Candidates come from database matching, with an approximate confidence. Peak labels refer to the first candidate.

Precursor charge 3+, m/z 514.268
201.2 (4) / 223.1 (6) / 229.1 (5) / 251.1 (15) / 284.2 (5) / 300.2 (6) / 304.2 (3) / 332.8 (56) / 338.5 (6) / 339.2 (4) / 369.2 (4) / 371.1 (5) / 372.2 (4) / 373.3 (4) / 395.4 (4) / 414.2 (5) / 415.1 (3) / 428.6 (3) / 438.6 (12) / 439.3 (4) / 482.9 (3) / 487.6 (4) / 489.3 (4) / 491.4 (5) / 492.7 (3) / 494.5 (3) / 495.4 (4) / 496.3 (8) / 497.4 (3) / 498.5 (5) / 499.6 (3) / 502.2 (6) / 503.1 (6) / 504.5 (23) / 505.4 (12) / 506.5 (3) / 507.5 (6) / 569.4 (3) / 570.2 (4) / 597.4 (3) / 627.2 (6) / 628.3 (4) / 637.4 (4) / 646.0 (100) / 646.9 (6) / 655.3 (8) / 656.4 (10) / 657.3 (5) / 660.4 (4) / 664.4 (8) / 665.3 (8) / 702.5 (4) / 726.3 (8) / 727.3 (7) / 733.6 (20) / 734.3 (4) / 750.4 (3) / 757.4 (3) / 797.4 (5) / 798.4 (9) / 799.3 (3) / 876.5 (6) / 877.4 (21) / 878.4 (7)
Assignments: 664.4 is y5+ | 332.8 is y5++ | 876.5 is y7+ | 438.6 is y7++ | 597.4 is y10++ | 646.0 is y11++ | 702.5 is y12++ | 251.1 is b2+ | 665.3 is b6+ | 877.4 is b8+ | 223.1 is a2+ | 878.4 is b8+ isotope
Top candidate: HLPSTEPDPH[Carbamidomethyl]VVR
Certainty: 70%
Runners-up: nothing close
Neutral mass: 1539.782 Da

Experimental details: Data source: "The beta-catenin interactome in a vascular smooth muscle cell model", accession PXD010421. Biological source: Rattus norvegicus. Sample conditions: strain: A10 (ATCC CRL-1476); material: aortic vascular smooth muscle cells; medium: high glucose DMEM with 10% fetal bovine serum; treatment: rabbit serum control pull-down; extract: immunoprecipitate eluate. Proteins were digested with trypsin. MS2 spectra: CID, acquired on LTQ Orbitrap Elite. Fragment m/z values are accurate only to about 0.5.